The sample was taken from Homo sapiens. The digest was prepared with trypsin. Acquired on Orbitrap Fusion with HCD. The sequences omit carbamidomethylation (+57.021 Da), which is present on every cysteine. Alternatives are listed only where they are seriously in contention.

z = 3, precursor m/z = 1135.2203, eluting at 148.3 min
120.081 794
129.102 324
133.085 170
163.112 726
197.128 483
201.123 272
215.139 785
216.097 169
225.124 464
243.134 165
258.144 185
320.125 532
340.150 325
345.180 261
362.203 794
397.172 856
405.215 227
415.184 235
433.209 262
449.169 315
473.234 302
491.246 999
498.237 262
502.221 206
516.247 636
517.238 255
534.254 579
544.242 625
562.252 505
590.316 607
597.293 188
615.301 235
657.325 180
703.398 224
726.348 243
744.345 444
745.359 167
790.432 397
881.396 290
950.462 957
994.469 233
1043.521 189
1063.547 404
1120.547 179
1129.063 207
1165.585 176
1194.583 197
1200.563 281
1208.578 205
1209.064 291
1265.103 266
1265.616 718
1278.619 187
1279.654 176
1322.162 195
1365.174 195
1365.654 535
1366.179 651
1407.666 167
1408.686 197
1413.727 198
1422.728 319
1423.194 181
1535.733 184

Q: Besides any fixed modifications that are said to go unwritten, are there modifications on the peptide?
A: No, there is none to report.

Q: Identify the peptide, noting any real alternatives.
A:
1. ELDGFLSILCNNLHELQENTICSLVESQK - 99%

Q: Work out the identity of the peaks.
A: 362.203 y3+ +SQK | 491.246 y4+ +E | 590.316 y5+ +V | 703.398 y6+ +L | 790.432 y7+ +S | 950.462 y8+ +C | 1063.547 y9+ +I | 1278.619 y11+ +NT | 1407.666 y12+ +E | 1535.733 y13+ +Q | 1208.578 y20++ | 1265.103 y21++ +L | 1365.174 y23++ +SI | 243.134 b2+ +EL | 415.184 b4+ +DG | 562.252 b5+ +F | 1120.547 b19++ | 129.102 y1-H2O+ | 258.144 y2-NH3+ | 345.180 y3-NH3+ | 473.234 y4-H2O+ | 225.124 b2-H2O+ | 340.150 b3-H2O+ | 397.172 b4-H2O+ | 544.242 b5-H2O+ | 657.325 b6-H2O+ | 744.345 b7-H2O+ | 215.139 a2+ | 534.254 a5+ | 201.123 internal LS | 216.097 internal NT | 320.125 internal DGF | 405.215 internal GFLS | 433.209 internal LDGF | 120.081 imm F

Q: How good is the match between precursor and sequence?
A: Since the calculated m/z is 1135.2218, the error works out to -1.3 ppm.

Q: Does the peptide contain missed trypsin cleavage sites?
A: The peptide contains none.